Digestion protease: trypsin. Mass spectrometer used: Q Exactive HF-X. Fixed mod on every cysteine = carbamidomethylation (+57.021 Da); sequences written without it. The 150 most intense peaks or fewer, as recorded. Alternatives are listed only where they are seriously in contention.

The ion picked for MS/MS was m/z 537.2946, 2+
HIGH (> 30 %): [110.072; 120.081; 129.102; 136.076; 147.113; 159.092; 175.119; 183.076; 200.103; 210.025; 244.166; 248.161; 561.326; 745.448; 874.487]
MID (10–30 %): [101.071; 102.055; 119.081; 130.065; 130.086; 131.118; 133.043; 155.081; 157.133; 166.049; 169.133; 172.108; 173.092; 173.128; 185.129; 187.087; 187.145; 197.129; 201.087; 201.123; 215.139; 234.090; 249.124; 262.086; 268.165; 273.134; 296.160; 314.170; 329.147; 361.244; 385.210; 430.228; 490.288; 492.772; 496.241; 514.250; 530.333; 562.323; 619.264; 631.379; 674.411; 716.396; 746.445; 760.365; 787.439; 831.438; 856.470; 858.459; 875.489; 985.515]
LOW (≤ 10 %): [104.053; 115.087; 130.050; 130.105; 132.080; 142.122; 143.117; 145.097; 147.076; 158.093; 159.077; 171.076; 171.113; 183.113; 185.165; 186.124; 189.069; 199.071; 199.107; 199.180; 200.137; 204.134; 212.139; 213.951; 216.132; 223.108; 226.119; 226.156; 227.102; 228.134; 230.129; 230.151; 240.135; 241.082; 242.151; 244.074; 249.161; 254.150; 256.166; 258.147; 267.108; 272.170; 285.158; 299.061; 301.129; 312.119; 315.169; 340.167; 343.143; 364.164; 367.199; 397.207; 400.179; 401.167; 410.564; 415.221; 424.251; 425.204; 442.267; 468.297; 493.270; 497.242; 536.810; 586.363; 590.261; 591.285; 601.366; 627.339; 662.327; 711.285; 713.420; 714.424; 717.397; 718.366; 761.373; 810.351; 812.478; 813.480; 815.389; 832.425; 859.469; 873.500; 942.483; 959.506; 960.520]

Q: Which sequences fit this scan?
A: AQEALAEITK (0.99)

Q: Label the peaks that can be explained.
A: 101.071 is imm. Q, 102.055 is imm. E, 129.102 is y1-H2O, 130.086 is y1-NH3, 147.113 is y1, 172.108 is a2, 183.076 is b2-NH3, 200.103 is b2, 230.151 is y2-H2O, 248.161 is y2, 256.166 is int ALA, 296.160 is int EAL-H2O, 312.119 is b3-NH3, 314.170 is int EAL, 329.147 is b3, 361.244 is y3, 385.210 is int EALA, 400.179 is b4, 415.221 is int AEIT, 490.288 is y4, 492.772 is y9-H2O 2+, 493.270 is y9-H2O 2+ M+1, 496.241 is b5-NH3, 497.242 is b5-NH3 M+1, 561.326 is y5, 674.411 is y6, 745.448 is y7, 746.445 is y7 M+1, 856.470 is y8-H2O, 874.487 is y8, 875.489 is y8 M+1, 985.515 is y9-NH3

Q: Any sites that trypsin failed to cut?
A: No site was missed.

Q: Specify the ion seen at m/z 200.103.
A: Peak at m/z 200.103, assigned b2: the first 2 residues (AQ), charge 1+.

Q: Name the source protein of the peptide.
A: RNA-polymerase II-associated protein 3-like C-terminal domain-containing protein (DPMN_057834, A0A9D4HER0, Dreissena polymorpha), residues 312 to 321.

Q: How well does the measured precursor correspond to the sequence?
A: Calculated m/z 537.2955 implies an error of -1.7 ppm.